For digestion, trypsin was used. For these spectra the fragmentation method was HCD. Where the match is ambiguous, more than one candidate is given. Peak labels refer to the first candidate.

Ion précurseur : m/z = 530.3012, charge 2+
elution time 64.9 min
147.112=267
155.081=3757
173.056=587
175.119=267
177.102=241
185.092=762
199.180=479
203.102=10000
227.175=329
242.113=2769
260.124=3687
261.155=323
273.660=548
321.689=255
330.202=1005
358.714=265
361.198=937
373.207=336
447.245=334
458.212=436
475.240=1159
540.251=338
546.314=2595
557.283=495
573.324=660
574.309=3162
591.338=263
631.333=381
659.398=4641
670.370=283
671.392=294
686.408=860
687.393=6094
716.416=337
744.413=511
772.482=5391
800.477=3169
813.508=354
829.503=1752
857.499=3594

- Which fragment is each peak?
  y2 +PS 203.102
y3 +G 260.124
y4 +I 373.207
b3 +GFR 361.198
b4 +N 475.240
b5 +V 574.309
b6 +I 687.393
b7 +I 800.477
b8 +G 857.499
y2-H2O 185.092
y3-H2O 242.113
b4-NH3 458.212
b5-NH3 557.283
b6-NH3 670.370
a2 177.102
a4 447.245
a5 546.314
a6 659.398
a7 772.482
a8 829.503
int. GP 155.081
int. II-CO 199.180
int. II 227.175

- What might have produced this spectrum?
  GFRNVIIGPS
Posterior probability: 0.99
Alternatives: n/a

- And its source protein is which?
  Protein-glutamine gamma-glutamyltransferase 2 (TGM2, A0A9L0SHK9), residues 618 to 627.